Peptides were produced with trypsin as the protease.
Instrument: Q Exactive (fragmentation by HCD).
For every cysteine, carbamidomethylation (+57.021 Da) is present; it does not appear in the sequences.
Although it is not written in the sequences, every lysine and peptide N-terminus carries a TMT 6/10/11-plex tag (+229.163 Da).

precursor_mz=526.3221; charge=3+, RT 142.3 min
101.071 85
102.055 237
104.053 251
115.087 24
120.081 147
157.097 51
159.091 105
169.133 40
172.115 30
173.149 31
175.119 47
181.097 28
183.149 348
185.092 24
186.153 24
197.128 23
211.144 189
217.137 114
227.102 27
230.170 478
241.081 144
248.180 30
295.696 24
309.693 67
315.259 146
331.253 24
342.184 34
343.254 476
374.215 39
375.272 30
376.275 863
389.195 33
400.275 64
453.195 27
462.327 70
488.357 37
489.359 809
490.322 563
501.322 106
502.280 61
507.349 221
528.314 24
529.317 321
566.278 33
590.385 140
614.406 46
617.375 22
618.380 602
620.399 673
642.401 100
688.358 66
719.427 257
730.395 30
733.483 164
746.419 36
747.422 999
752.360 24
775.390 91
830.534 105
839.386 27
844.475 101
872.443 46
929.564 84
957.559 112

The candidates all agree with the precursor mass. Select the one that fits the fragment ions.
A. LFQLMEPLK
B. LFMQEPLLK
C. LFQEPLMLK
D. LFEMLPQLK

Best fit: C
Matched b and y ions per candidate: 5 for A, 4 for B, 11 for C and 4 for D.

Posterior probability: 0.99
Fragment matches: 376.275 is y(1), 489.359 is y(2), 620.399 is y(3), 733.483 is y(4), 830.534 is y(5), 343.254 is b(1), 490.322 is b(2), 618.380 is b(3), 747.422 is b(4), 844.475 is b(5), 957.559 is b(6), 730.395 is b(4)-NH3, 315.259 is a(1), 462.327 is a(2), 590.385 is a(3), 719.427 is a(4), 929.564 is a(6), 183.149 is internal-PL-CO, 211.144 is internal-PL, 227.102 is internal-EP, 342.184 is internal-PLM, 101.071 is imm Q, 102.055 is imm E, 104.053 is imm M, 120.081 is imm F, 230.170 is tag ion